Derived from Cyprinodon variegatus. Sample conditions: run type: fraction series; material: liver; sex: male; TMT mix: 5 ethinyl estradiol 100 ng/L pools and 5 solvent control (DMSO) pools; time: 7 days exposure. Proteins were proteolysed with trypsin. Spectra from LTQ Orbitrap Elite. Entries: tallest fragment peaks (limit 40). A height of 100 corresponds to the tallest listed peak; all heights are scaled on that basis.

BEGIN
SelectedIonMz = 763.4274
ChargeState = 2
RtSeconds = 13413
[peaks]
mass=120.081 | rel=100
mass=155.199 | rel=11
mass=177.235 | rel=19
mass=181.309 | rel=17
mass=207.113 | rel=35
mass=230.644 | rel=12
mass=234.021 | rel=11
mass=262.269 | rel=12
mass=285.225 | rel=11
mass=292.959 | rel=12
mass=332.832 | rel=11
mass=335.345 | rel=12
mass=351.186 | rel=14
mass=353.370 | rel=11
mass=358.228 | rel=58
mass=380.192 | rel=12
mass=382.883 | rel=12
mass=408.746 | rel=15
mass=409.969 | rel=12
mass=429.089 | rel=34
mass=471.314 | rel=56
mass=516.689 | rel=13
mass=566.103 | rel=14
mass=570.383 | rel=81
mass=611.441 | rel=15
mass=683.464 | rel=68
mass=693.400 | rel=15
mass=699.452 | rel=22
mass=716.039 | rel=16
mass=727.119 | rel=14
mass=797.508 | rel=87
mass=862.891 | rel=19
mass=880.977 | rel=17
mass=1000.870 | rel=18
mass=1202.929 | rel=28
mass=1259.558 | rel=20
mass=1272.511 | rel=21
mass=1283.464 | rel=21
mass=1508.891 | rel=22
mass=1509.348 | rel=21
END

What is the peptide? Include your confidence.
(+229.16)-QIVLNFLSSFE
ID confidence: 95%

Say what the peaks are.
ion	m/z
F immonium	120.081
b1	358.228
b2	471.314
b3	570.383
b4	683.464
b5	797.508

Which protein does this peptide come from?
ATP synthase subunit alpha (A0A3Q2G3Z7), residues 541 to 551 (other genes whose proteins hold it: 2).